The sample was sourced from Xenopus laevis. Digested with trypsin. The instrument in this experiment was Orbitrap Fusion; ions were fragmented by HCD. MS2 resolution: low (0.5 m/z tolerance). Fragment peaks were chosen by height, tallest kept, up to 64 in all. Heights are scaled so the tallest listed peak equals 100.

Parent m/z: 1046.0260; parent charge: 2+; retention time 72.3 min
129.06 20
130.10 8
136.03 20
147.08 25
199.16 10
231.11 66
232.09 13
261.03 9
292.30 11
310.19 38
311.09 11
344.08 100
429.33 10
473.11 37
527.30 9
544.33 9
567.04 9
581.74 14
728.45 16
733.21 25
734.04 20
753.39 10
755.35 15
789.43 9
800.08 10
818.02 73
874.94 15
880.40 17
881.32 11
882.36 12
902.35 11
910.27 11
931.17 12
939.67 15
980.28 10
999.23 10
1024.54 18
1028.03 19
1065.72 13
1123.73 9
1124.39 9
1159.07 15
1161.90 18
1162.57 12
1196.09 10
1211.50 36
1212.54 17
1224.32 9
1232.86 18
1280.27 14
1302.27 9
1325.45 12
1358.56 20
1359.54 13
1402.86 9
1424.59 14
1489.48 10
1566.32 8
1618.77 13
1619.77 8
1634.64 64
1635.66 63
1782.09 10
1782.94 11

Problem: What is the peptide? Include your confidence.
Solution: TELLPLSGREDFPYYYK (0.99)

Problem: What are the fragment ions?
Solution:
- 147.08: y_1
- 310.19: y_2
- 473.11: y_3
- 733.21: y_5
- 880.40: y_6
- 1124.39: y_8
- 1424.59: y_11
- 1634.64: y_13
- 818.02: y_13^2
- 931.17: y_15^2
- 231.11: b_2
- 344.08: b_3
- 1211.50: b_11
- 1358.56: b_12
- 728.45: b_13^2
- 1618.77: b_14
- 129.06: y_1-18
- 136.03: immonium Y
- 881.32: y_6 13C
- 1212.54: b_11 13C
- 1359.54: b_12 13C
- 1619.77: b_14 13C
- 1635.66: y_13 13C

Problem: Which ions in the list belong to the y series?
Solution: y1, y2, y3, y5, y6, y8, y11, y13 and y15.

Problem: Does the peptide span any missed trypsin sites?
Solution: Total missed: 1 (after R9).

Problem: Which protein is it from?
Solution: Zona pellucida sperm-binding protein 4 (LOC108707913, A0A1L8HCZ2), residues 426 to 442.